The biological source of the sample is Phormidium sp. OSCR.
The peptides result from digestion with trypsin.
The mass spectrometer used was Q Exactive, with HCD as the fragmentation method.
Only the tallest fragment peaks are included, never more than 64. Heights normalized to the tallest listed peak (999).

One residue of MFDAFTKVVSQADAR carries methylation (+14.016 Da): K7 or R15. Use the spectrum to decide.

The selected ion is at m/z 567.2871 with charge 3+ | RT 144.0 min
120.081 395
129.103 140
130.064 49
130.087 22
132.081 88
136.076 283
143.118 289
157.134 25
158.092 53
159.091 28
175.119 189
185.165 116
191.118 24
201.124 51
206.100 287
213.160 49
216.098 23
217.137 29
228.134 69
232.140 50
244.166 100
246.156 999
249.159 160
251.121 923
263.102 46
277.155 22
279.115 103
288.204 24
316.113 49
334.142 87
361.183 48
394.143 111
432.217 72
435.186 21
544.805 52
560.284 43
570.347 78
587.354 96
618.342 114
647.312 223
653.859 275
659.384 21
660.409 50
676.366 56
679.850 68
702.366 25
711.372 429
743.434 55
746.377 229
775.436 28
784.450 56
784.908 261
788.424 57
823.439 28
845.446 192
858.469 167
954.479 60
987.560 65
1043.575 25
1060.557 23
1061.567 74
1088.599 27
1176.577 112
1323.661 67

The site is K7: MFDAFTK(me)VVSQADAR. Modification at K7 explains y2 at 246.156, y6 at 647.312 and y7 at 746.377; modification at R15 does not.

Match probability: 90%
Fragment assignments:
175.119 y1
246.156 y2
361.183 y3
432.217 y4
560.284 y5
647.312 y6
746.377 y7
845.446 y8
987.560 y9
1088.599 y10
544.805 y10++
618.342 y11++
653.859 y12++
711.372 y13++
784.908 y14++
279.115 b2
394.143 b3
954.479 b8
158.092 y1-NH3
702.366 y13-H2O++
251.121 a2
216.098 internal-SQ
244.166 internal-TK(me)
263.102 internal-FD
334.142 internal-FDA
435.186 internal-DAFT
120.081 imm. F